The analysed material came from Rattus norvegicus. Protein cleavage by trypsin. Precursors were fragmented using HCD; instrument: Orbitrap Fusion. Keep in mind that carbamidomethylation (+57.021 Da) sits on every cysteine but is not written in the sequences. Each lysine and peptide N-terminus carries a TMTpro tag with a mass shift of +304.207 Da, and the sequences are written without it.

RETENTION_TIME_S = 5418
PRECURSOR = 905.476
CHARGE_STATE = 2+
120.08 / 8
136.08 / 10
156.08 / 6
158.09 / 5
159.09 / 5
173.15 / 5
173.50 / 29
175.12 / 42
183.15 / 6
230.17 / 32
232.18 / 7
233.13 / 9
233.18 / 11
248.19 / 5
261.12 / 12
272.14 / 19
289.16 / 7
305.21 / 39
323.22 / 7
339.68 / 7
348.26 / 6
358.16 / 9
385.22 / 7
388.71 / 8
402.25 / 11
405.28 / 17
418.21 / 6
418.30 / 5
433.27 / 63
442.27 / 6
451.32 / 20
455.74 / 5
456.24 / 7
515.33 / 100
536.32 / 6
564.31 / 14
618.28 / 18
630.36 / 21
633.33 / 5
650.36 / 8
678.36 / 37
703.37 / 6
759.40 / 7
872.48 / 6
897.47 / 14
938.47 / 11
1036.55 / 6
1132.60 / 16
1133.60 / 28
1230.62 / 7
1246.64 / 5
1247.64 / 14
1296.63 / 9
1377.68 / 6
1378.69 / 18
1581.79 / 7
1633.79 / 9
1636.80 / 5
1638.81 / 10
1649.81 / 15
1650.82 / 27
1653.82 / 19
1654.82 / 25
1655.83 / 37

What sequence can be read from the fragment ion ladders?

The neutral mass of the precursor (m/z 905.476, 2+) is 1808.937 Da.

y ladder from the C-terminus, baseline water + proton = 19.018:
y1 175.12: +156.10 = R
y2 289.16: +114.04 = N
y3 402.25: +113.09 = L/I
y4 515.33: +113.08 = L/I
y5 630.36: +115.03 = D
y6 759.40: +129.04 = E
y7 872.48: +113.08 = L/I
y9 1132.60: +260.12 = a gap that could be L/I + M(+15.99), or P + Y
y10 1246.64: +114.04 = N
y11 1377.68: +131.04 = M
From the end of the y ladder to the whole peptide (MH+): 432.26 = Q with the terminal +304.21

b series | from N-terminus | start H+ (1.007):
b1 433.27: +432.26 = Q with the terminal +304.21
b2 564.31: +131.04 = M
b3 678.36: +114.05 = N
b5 938.47: +260.11 = a gap that could be L/I + M(+15.99), or P + Y

Putting the steps together: QMN[gap 260.11]LEDLLNR. This is not a full sequence. I and L are not distinguished.

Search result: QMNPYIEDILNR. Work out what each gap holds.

260.11: PY, 260.116 by calculation
The peptide's calculated mass is 1808.942 Da.

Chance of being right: 0.99
Peaks accounted for: {"y4": 515.33, "b1": 433.27, "y1": 175.12, "cleaved tag": 305.21, "b3": 678.36, "y5": 630.36, "y2-NH3": 272.14, "internal PYIED": 618.28, "a1": 405.28, "y9": 1132.60, "b2": 564.31, "internal PY": 261.12, "y3": 402.25, "b5": 938.47, "immonium Y": 136.08, "internal PY-CO": 233.13, "internal IED": 358.16, "a3": 650.36, "y3-NH3": 385.22, "y6": 759.40, "internal DILN": 456.24, "y2": 289.16, "y7": 872.48, "y11": 1377.68, "a2": 536.32, "y1-NH3": 158.09, "y10": 1246.64}